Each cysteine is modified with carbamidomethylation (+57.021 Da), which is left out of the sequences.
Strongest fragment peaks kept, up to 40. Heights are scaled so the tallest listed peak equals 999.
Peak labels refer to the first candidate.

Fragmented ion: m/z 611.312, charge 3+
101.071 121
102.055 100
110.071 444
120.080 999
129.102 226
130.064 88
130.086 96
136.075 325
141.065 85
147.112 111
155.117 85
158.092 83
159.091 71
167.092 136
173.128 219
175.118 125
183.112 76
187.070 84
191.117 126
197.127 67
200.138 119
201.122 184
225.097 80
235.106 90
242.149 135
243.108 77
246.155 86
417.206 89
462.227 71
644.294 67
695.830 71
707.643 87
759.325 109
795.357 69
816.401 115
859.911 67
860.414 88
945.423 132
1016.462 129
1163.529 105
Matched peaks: 147.11 = y1 +K, 644.29 = y6, 759.33 = y7 +D, 945.42 = y9 +SV, 1016.46 = y10 +A, 1163.53 = y11 +F, 695.83 = y13^2 +NI, 816.40 = y15^2 +LQ, 859.91 = y16^2 +S, 201.12 = b2 +LS, 129.10 = y1-H2O, 130.09 = y1-NH3, 183.11 = b2-H2O, 173.13 = a2, 225.10 = internal-HS, 242.15 = internal-LQ, 243.11 = internal-QN, 101.07 = Imm-Q, 110.07 = Imm-H, 120.08 = Imm-F, 860.41 = y16^2 13C
Candidate peptides: {"LSLQNIFASVDTDHSGK": 0.99}
Modifications: none
Explained intensity: 65%
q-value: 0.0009
Source protein: Bm5096 (Bm5096, A0A0K0JHI4)
Residues: 6-22
Organism: Brugia malayi
Specificity: one end was not made by the enzyme
Order not fixed by the main ion series: L3-Q4, N5-I6, S9-V10, T12-G16

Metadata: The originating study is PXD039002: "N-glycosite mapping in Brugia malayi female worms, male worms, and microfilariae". This sample is of Brugia malayi origin. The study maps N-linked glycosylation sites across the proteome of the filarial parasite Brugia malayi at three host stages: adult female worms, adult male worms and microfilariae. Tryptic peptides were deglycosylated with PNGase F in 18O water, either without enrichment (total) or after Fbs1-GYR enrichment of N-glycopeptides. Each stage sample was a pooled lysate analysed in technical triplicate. Conditions of this sample: material: microfilariae; time: microfilariae; treatment: PNGase F deglycosylation in 18O water; extract: total tryptic peptides (no enrichment). The digest was prepared with trypsin. Instrument and fragmentation method: Q Exactive, HCD.